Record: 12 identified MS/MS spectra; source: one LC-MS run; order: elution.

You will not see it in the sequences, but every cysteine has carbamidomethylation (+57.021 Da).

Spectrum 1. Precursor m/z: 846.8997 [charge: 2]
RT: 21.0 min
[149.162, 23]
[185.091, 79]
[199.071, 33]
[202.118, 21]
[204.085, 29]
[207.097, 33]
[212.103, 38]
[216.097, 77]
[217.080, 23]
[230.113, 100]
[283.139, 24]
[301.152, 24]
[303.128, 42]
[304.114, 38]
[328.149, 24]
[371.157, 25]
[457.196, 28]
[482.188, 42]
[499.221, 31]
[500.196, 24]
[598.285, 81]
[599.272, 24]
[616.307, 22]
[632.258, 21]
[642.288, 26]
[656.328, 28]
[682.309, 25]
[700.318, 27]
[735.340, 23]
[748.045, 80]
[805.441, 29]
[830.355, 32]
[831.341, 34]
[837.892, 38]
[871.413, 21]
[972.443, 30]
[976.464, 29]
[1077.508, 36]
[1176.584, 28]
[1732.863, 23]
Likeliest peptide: QTASEVTKPTEEANTS 0.90
Monoisotopic mass: 1691.7850 Da
Precursor error: -0.1 ppm
Share of listed intensity explained: 64%
Protein: Uncharacterized protein (TGGT1_225540, S7UX33)
Measured neutral mass: 1691.785 Da
Stretches of unproven order: Q1-T2, S4-E5, K8-N14, T15-S16
Assigned peaks:
  202.118 a2
  207.097 y2
  212.103 b2-18
  216.097 internal-NT
  230.113 b2
  283.139 b3-18
  301.152 b3
  303.128 y3-18
  304.114 y3-17
  328.149 internal-PTE
  371.157 b4-17
  457.196 internal-PTEE
  499.221 b5-18
  500.196 b5-17
  598.285 b6-18
  599.272 b6-17
  632.258 y6-18
  700.318 b7-17
  735.340 b14-17(2+)
  830.355 y8-18
  831.341 y8-17
  837.892 p-18(2+)
  976.464 y9
  1077.508 y10
  1176.584 y11

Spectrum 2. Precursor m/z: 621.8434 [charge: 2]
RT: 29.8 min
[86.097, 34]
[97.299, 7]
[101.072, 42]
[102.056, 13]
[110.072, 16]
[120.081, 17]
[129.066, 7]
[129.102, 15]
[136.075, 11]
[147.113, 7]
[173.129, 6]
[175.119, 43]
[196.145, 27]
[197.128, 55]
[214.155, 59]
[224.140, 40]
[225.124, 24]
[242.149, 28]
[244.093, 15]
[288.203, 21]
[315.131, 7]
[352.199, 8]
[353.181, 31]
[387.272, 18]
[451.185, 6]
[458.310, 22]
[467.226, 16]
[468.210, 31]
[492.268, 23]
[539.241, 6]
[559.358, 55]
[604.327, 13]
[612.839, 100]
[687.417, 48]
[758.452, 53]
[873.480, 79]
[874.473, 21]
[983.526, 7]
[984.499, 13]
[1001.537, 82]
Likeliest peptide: QLQDAQTAVLR 0.99
Monoisotopic mass: 1241.6728 Da
Precursor error: -0.4 ppm
Share of listed intensity explained: 79%
Protein: Uncharacterized protein (TGGT1_294790, A0A125YPS7)
Measured neutral mass: 1241.672 Da
Stretches of unproven order: Q1-L2
Assigned peaks:
  86.097 imm(L/I)
  101.072 a1
  175.119 y1
  214.155 a2
  224.140 b2-18
  225.124 b2-17
  242.149 b2
  244.093 internal-QD
  288.203 y2
  315.131 internal-QDA
  352.199 b3-18
  353.181 b3-17
  387.272 y3
  458.310 y4
  467.226 b4-18
  468.210 b4-17
  492.268 y9-18(2+)
  539.241 b5-17
  559.358 y5
  612.839 p-18(2+)
  687.417 y6
  758.452 y7
  873.480 y8
  983.526 y9-18
  1001.537 y9

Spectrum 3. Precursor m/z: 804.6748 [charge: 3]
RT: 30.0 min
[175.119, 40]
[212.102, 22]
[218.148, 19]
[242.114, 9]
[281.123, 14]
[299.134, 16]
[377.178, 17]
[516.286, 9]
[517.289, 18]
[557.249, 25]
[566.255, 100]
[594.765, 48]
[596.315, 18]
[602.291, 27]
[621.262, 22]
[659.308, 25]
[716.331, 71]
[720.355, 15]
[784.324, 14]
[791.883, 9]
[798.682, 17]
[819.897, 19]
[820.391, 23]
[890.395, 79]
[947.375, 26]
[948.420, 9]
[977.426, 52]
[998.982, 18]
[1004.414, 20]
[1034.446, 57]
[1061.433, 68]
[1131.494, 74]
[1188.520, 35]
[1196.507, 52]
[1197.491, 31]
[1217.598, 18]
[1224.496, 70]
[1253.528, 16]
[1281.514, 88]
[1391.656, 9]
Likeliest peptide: EYRGDYYGGYGPGSSSGGPQSDR 0.99
Monoisotopic mass: 2411.0050 Da
Precursor error: -1.0 ppm
Share of listed intensity explained: 75%
Protein: Splicing factor U2AF family SnRNP auxilary factor large subunit, RRM domain-containing protein (TGGT1_319850, S7UK80)
Measured neutral mass: 2411.003 Da
Stretches of unproven order: E1-D5, Y7-G8, P19-Q20, S21-D22
Assigned peaks:
  175.119 y1
  212.102 internal-GPG
  242.114 internal-PGS
  299.134 internal-GPGS
  377.178 y3
  557.249 y12-18(2+)
  566.255 y12(2+)
  594.765 y13(2+)
  602.291 y5
  621.262 b5
  659.308 y6
  716.331 y7
  784.324 b6
  890.395 y9
  977.426 y10
  1004.414 b8
  1034.446 y11
  1061.433 b9
  1131.494 y12
  1188.520 y13
  1224.496 b10
  1253.528 a11
  1281.514 b11

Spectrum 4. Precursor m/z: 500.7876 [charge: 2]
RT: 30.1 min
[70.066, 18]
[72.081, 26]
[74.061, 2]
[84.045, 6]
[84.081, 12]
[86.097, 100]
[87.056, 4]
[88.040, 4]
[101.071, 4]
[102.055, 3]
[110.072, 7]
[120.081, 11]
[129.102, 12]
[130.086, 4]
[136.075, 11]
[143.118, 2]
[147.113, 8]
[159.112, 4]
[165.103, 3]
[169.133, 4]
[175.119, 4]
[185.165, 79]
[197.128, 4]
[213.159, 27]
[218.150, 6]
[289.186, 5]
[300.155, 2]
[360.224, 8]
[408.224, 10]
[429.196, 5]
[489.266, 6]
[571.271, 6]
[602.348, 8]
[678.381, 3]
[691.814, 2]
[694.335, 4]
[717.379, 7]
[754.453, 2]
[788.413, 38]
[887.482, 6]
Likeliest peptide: IVADIEAAAK 0.99
Monoisotopic mass: 999.5601 Da
Precursor error: +0.6 ppm
Share of listed intensity explained: 78%
Protein: Putative chaperonin cpn60 (TGGT1_240600, S7W6R0)
Measured neutral mass: 999.561 Da
Stretches of unproven order: none
Assigned peaks:
  72.081 imm(V)
  84.045 imm(E-18)
  84.081 imm(K-17)
  86.097 imm(L/I)
  88.040 imm(D)
  102.055 imm(E)
  129.102 y1-18
  130.086 y1-17
  147.113 y1
  185.165 a2
  213.159 b2
  218.150 y2
  289.186 y3
  300.155 internal-ADI
  360.224 y4
  429.196 internal-ADIE
  489.266 y5
  602.348 y6
  717.379 y7
  788.413 y8
  887.482 y9

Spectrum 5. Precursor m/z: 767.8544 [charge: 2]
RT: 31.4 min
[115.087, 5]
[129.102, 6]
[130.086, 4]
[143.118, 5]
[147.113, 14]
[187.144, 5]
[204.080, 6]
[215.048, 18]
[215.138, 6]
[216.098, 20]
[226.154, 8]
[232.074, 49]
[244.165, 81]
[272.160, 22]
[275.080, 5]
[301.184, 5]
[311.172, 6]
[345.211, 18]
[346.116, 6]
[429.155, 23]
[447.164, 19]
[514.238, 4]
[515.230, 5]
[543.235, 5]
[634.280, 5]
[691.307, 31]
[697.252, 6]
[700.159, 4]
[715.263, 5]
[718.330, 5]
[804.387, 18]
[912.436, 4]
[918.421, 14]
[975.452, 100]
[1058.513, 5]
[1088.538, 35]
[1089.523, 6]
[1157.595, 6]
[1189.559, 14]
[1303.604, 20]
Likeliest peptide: ACNTLGNLGCETPK 0.99
Monoisotopic mass: 1533.6916 Da
Precursor error: +1.7 ppm
Share of listed intensity explained: 79%
Protein: Armadillo/beta-catenin family repeat-containing protein (TGGT1_294770, A0A125YN21)
Measured neutral mass: 1533.694 Da
Stretches of unproven order: A1-C2, C10-E11
Assigned peaks:
  129.102 y1-18
  130.086 y1-17
  147.113 y1
  187.144 internal-TL-28
  204.080 a2
  215.138 internal-TL
  216.098 internal-NT
  226.154 y2-18
  232.074 b2
  244.165 y2
  272.160 internal-TLG
  275.080 internal-CN
  345.211 y3
  346.116 b3
  429.155 b4-18
  447.164 b4
  634.280 y5
  691.307 y6
  804.387 y7
  918.421 y8
  975.452 y9
  1088.538 y10

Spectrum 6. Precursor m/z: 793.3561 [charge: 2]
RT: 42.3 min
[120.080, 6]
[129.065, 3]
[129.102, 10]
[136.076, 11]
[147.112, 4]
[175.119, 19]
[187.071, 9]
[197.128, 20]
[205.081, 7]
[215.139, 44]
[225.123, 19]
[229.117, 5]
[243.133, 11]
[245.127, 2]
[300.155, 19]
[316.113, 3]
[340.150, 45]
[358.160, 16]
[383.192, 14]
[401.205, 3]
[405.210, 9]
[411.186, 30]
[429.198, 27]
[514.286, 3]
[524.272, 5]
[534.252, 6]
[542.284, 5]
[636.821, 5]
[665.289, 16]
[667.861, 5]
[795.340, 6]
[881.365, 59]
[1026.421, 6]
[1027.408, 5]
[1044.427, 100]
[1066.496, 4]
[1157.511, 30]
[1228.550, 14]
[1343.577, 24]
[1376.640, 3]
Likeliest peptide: EIDALYSEMETER 0.99
Monoisotopic mass: 1584.6978 Da
Precursor error: -0.1 ppm
Share of listed intensity explained: 86%
Protein: Putative long-chain fatty acid CoA ligase (TGGT1_243800, S7VU20)
Measured neutral mass: 1584.698 Da
Stretches of unproven order: E1-I2, S7-E8, T11-E12
Assigned peaks:
  136.076 imm(Y)
  175.119 y1
  187.071 internal-DA
  215.139 a2
  225.123 b2-18
  229.117 internal-ID
  243.133 b2
  300.155 internal-IDA
  340.150 b3-18
  358.160 b3
  401.205 a4
  405.210 y3
  411.186 b4-18
  429.198 b4
  514.286 a5
  524.272 b5-18
  534.252 y4
  542.284 b5
  665.289 y5
  881.365 y7
  1026.421 y8-18
  1027.408 y8-17
  1044.427 y8
  1157.511 y9
  1228.550 y10
  1343.577 y11

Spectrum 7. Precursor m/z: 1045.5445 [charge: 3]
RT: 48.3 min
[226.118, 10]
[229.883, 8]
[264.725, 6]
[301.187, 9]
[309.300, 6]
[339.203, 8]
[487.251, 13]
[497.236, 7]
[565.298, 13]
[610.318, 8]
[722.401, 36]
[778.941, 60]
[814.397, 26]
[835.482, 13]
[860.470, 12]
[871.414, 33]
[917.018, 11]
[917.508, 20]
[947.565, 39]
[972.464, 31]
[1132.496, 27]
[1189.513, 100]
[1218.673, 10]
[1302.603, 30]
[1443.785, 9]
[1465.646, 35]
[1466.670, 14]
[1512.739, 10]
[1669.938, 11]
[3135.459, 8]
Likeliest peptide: LRIPPEQIPSSPQIIYLGCTGPTEGEGPK 0.90
Monoisotopic mass: 3133.6118 Da
Precursor error: -0.0 ppm
Share of listed intensity explained: 86%
Protein: SAG-related sequence SRS29C (TGGT1_233480, S7WBY8)
Measured neutral mass: 3133.612 Da
Stretches of unproven order: L1-I8, P9-S11, P12-Q13, P22-E24, G25-E26, G27-K29
Assigned peaks:
  226.118 internal-PQ
  301.187 y3
  339.203 internal-QIP
  487.251 y5
  497.236 internal-PSSPQ
  565.298 internal-PPEQI
  610.318 internal-PSSPQI
  722.401 b13(2+)
  778.941 b14(2+)
  814.397 y8
  835.482 b15(2+)
  871.414 y9
  917.018 b16(2+)
  947.565 b8
  972.464 y10
  1132.496 y11
  1189.513 y12
  1218.673 b11
  1302.603 y13
  1443.785 b13
  1465.646 y14
  1669.938 b15

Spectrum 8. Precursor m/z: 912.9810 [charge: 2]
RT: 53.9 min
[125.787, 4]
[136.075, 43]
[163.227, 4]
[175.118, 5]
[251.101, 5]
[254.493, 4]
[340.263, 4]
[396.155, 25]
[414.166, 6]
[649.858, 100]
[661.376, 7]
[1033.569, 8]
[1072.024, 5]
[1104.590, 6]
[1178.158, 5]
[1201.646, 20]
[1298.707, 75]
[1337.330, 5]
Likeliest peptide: YSYLPPATASLPIFER 0.99
Monoisotopic mass: 1823.9458 Da
Precursor error: +0.9 ppm
Share of listed intensity explained: 91%
Protein: Memo family protein (TGGT1_227840, A0A125YPK7)
Measured neutral mass: 1823.947 Da
Stretches of unproven order: Y1-S2, T8-L11, P12-E15
Assigned peaks:
  136.075 imm(Y)
  175.118 y1
  251.101 b2
  396.155 b3-18
  414.166 b3
  649.858 y12(2+)
  661.376 y5
  1033.569 y9
  1104.590 y10
  1201.646 y11
  1298.707 y12

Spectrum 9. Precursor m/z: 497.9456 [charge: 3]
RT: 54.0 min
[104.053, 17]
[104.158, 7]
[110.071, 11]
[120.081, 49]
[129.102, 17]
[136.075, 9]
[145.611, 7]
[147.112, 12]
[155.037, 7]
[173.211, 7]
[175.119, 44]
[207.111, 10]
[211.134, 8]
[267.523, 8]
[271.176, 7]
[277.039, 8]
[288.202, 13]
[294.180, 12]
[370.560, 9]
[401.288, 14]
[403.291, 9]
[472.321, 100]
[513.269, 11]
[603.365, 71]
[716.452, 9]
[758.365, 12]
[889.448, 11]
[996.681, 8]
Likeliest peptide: SSDKLSASLMALLR 0.90
Monoisotopic mass: 1490.8127 Da
Precursor error: +1.5 ppm
Share of listed intensity explained: 61%
Protein: Glucose-6-phosphate 1-dehydrogenase (TGGT1_278830, S7UZN8)
Measured neutral mass: 1490.815 Da
Stretches of unproven order: S1-S8
Assigned peaks:
  104.053 imm(M)
  175.119 y1
  271.176 y2-17
  288.202 y2
  401.288 y3
  472.321 y4
  513.269 b5-18
  603.365 y5
  716.452 y6
  758.365 b8-18
  889.448 b9

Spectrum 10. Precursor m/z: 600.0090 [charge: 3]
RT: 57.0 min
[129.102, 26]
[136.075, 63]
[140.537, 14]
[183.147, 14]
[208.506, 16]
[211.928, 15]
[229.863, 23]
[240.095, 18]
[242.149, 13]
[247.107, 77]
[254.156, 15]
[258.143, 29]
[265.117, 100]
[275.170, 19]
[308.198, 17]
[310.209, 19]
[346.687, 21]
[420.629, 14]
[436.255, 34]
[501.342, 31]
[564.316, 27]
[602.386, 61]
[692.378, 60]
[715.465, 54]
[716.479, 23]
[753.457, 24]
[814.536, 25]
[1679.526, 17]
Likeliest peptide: EYPPLQQQVLTLLQK 0.90
Monoisotopic mass: 1797.0036 Da
Precursor error: +0.9 ppm
Share of listed intensity explained: 60%
Protein: leucine--tRNA ligase (TGGT1_292080, S7UPR1)
Measured neutral mass: 1797.005 Da
Stretches of unproven order: E1-Y2, P3-Q8, Q14-K15
Assigned peaks:
  129.102 y1-18
  136.075 imm(Y)
  242.149 internal-LQ
  258.143 y2-17
  265.117 a2
  275.170 y2
  308.198 internal-PPL
  436.255 internal-PPLQ
  501.342 y4
  564.316 internal-PPLQQ
  602.386 y5
  715.465 y6
  753.457 y13(2+)
  814.536 y7

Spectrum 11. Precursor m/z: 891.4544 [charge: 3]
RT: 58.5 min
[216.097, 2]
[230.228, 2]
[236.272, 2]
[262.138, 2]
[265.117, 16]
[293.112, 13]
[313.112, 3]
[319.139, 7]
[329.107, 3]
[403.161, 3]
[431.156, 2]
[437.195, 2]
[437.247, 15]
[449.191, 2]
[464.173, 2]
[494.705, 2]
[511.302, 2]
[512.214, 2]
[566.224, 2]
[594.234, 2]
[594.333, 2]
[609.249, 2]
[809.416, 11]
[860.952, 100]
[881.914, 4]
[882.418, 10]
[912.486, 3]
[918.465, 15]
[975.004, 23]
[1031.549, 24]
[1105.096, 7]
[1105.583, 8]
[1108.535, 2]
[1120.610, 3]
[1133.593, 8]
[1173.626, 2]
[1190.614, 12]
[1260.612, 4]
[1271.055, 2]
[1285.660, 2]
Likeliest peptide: YENGFILDPFVLRPSDSVADVYR 0.90
Monoisotopic mass: 2671.3282 Da
Precursor error: +4.9 ppm
Share of listed intensity explained: 75%
Protein: Inosine-5'-monophosphate dehydrogenase (Q4VRV8)
Measured neutral mass: 2671.341 Da
Stretches of unproven order: Y1-E2, P9-R13, P14-D16, S17-D20, V21-R23
Assigned peaks:
  265.117 a2
  293.112 b2
  319.139 internal-NGF
  437.247 y3
  464.173 b4
  809.416 y7
  860.952 y15(2+)
  918.465 y16(2+)
  975.004 y17(2+)
  1031.549 y18(2+)
  1108.535 y10
  1133.593 y20(2+)
  1190.614 y21(2+)

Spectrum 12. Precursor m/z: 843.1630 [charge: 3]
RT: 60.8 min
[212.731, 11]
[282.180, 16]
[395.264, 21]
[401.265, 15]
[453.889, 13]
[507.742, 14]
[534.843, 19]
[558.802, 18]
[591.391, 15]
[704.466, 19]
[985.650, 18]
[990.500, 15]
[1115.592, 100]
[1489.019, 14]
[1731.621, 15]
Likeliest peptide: LPAIPVLPLATVGGLPASQTLIEEK 0.90
Monoisotopic mass: 2526.4673 Da
Precursor error: -0.0 ppm
Share of listed intensity explained: 59%
Protein: Alveolin domain containing intermediate filament IMC14 (TGGT1_260540, S7UYY7)
Measured neutral mass: 2526.467 Da
Stretches of unproven order: L1-A3, P5-V6, P8-A10, T11-L15, P16-K25
Assigned peaks:
  282.180 b3
  395.264 b4
  591.391 b6
  704.466 b7
  985.650 b10
  1115.592 y10

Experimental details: The sample was obtained from Toxoplasma gondii GT1. The proteins were cleaved with trypsin. Measurements were performed with Q Exactive Plus as the instrument.